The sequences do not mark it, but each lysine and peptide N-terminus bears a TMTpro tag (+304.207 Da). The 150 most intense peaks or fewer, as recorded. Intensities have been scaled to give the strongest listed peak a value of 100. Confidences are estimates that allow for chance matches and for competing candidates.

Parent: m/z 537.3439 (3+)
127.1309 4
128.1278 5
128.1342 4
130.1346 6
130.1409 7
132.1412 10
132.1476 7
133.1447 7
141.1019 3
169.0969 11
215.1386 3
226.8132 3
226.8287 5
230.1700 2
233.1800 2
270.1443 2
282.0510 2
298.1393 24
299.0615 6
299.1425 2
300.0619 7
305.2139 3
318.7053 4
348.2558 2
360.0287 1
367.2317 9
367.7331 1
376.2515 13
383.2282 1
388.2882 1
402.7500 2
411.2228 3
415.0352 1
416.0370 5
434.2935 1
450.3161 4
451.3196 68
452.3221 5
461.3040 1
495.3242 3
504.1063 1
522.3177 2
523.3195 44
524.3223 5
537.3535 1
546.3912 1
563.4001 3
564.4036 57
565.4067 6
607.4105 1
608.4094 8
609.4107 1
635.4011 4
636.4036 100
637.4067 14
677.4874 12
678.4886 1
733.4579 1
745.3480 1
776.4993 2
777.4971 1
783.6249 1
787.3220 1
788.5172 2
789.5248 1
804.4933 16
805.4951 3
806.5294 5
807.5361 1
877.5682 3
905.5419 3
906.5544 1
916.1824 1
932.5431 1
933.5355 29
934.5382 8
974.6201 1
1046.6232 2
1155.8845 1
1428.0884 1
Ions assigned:
  127.1309 tag reporter
  128.1278 tag reporter
  128.1342 tag reporter
  130.1346 tag reporter
  130.1409 tag reporter
  132.1412 tag reporter
  132.1476 tag reporter
  133.1447 tag reporter
  141.1019 int PA-CO
  169.0969 int PA
  298.1393 int PAE
  299.1425 int PAE M+1
  305.2139 cleaved tag
  348.2558 a_1+
  376.2515 b_1+
  411.2228 int LPAE
  434.2935 y_1-NH3+
  451.3196 y_1+
  452.3221 y_1+ M+1
  495.3242 a_2+
  523.3195 b_2+
  524.3223 b_2+ M+1
  546.3912 y_2-H2O+
  564.4036 y_2+
  565.4067 y_2+ M+1
  608.4094 a_3+
  609.4107 a_3+ M+1
  636.4036 b_3+
  637.4067 b_3+ M+1
  677.4874 y_3+
  678.4886 y_3+ M+1
  733.4579 b_4+
  776.4993 a_5+
  777.4971 a_5+ M+1
  788.5172 y_4-H2O+
  789.5248 y_4-H2O+ M+1
  804.4933 b_5+
  805.4951 b_5+ M+1
  806.5294 y_4+
  807.5361 y_4+ M+1
  877.5682 y_5+
  905.5419 a_6+
  933.5355 b_6+
  934.5382 b_6+ M+1
  974.6201 y_6+
  1046.6232 b_7+
Plausible peptides:
* AFLPAEIIK 0.99
Modifications: only the fixed ones
Molecular formula: C65[13C]14H130N12[15N]4O18
Error: -0.1 ppm
Share of listed intensity explained: 87%
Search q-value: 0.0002
Species: Bdellovibrio bacteriovorus
Order not fixed by the main ion series: none

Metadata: Sample origin: Bdellovibrio bacteriovorus HD100. Sample details: strain: HD100 and K-12 MG1655; material: cell pellet; genotype: wild type; medium: Ca/HEPES buffer. The proteins were cleaved with trypsin. Data were collected on Orbitrap Fusion Lumos.